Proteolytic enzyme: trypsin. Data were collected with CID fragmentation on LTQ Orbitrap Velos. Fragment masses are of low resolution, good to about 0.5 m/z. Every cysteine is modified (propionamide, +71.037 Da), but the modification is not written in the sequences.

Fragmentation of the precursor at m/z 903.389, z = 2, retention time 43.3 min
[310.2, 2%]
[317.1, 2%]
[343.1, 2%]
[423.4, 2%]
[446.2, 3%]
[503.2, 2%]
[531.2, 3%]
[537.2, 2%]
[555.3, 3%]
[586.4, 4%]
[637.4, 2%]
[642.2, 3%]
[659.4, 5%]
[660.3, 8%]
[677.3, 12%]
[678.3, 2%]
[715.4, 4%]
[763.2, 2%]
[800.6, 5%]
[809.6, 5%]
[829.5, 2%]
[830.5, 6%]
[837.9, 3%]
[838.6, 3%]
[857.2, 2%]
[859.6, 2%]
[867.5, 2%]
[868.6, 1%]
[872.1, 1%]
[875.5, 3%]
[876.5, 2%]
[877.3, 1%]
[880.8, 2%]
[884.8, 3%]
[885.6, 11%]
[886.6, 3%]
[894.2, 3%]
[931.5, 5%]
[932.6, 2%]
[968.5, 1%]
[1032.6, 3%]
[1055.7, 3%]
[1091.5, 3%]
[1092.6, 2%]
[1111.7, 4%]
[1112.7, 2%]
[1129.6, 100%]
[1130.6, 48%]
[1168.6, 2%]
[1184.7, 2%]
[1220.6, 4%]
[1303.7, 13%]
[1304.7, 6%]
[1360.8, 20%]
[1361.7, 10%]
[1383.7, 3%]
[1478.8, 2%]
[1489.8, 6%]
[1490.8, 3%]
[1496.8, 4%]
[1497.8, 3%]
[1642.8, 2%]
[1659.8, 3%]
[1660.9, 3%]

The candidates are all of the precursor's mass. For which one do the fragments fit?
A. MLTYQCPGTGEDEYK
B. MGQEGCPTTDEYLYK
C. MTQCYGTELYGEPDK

Best fit: B

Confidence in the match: very high, 99%
Explained peaks: 310.2 (y2), 423.4 (y3), 446.2 (b4), 586.4 (y4), 659.4 (b6-18), 660.3 (b6-17), 677.3 (b6), 678.3 (b6 iso1), 715.4 (y5), 800.6 (y13-18^2+), 809.6 (y13^2+), 830.5 (y6), 875.5 (b8), 876.5 (b8 iso1), 931.5 (y7), 932.6 (y7 iso1), 1032.6 (y8), 1091.5 (b10), 1092.6 (b10 iso1), 1111.7 (y9-18), 1129.6 (y9), 1130.6 (y9 iso1), 1220.6 (b11), 1303.7 (y10), 1304.7 (y10 iso1), 1360.8 (y11), 1361.7 (y11 iso1), 1383.7 (b12), 1489.8 (y12), 1490.8 (y12 iso1), 1496.8 (b13), 1497.8 (b13 iso1), 1659.8 (b14), 1660.9 (b14 iso1)